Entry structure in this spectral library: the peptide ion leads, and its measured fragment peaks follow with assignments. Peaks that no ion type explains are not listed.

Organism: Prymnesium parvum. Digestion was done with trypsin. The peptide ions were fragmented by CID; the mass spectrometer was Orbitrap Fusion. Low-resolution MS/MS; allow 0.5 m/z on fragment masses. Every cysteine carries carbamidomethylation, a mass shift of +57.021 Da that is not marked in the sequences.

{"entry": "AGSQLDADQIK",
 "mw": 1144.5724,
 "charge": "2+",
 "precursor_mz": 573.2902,
 "mass_to_charge": [999.54,930.47,886.39,868.40,802.45,758.39,689.38,643.28,564.23,555.27,554.21,537.81,509.33,503.29,500.27,465.70,457.20,440.27,439.22,429.25,388.29,370.29,344.15,326.14,260.21,216.18,198.10],
 "RelativeIntensity": [0.18,0.04,0.06,0.06,0.55,0.05,0.88,0.07,1.00,0.31,0.06,0.04,0.17,0.21,0.19,0.10,0.29,0.10,0.09,0.04,0.10,0.03,0.08,0.10,0.07,0.10,0.06],
 "ion": ["b10","y8","b9","b9-H2O","y7","b8","y6","b7","p-H2O++","b6-NH3","b6-H2O","y10++","y9++","y4","y9-H2O++","y8++","b5","b5-NH3","b5-H2O","a5","y3","y3-H2O","b4","b4-H2O","y2","b3","b3-H2O"]}
Confidence: confident

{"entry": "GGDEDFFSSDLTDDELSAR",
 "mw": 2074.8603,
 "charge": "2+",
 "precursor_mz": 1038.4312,
 "mass_to_charge": [1455.59,1386.59,1368.58,1308.61,1221.53,1170.60,1134.53,1019.59,1010.03,906.47,859.51,728.44,672.40,575.36,446.13,333.08],
 "RelativeIntensity": [0.61,0.14,0.14,1.00,0.57,0.16,0.46,0.42,0.16,0.48,0.19,0.14,0.12,0.23,0.20,0.12],
 "ion": ["y13","b13","b13-H2O","y12","y11","b11","y10","y9","y18++","y8","y15++","y13++","y6-H2O","y5","a5","y3"]}
Confidence: confident

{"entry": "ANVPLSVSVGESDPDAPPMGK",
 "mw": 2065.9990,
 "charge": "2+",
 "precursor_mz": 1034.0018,
 "mass_to_charge": [1635.70,1573.61,1572.75,1539.75,1538.73,1520.73,1485.82,1468.79,1387.49,1386.66,1299.76,1255.73,1200.53,1143.41,1053.64,1015.47,1014.50,906.46,892.33,882.98,867.55,849.41,813.50,812.44,681.38,664.35,600.29,529.33,432.29],
 "RelativeIntensity": [0.07,0.10,0.11,0.36,0.73,0.12,0.06,0.07,0.20,0.70,0.06,0.23,0.44,0.11,0.08,0.06,0.23,0.07,0.46,0.08,0.26,0.08,0.08,0.54,0.22,0.11,0.21,1.00,0.13],
 "ion": ["b17","y16 iso1","y16","b16 iso1","b16","b16-H2O","y15","y15-NH3","y14 iso1","y14","y13","b13","y12","y11","b11","y10 iso1","y10","b10-H2O","y18++","y18-H2O++","b9","b9-H2O","y8 iso1","y8","b7","b7-NH3","y6","y5","y4"]}
Confidence: confident

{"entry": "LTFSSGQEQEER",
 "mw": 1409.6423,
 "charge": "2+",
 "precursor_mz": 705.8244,
 "mass_to_charge": [1049.52,1032.52,962.45,875.40,833.41,818.45,697.79,697.31,690.25,649.59,575.21,561.31,518.28,449.33,433.19,431.17,362.20,344.15,304.17,215.17],
 "RelativeIntensity": [0.47,0.13,0.52,0.57,0.20,0.12,1.00,0.99,0.31,0.15,0.13,0.42,0.22,0.12,0.41,0.12,0.14,0.29,0.29,0.17],
 "ion": ["y9","y9-NH3","y8","y7","b8-NH3","y6","p-NH3++","p-H2O++","y5","y11++","b6-H2O","y4","b5-H2O","b4","y3","b4-H2O","b3","b3-H2O","y2","b2"]}
Confidence: confident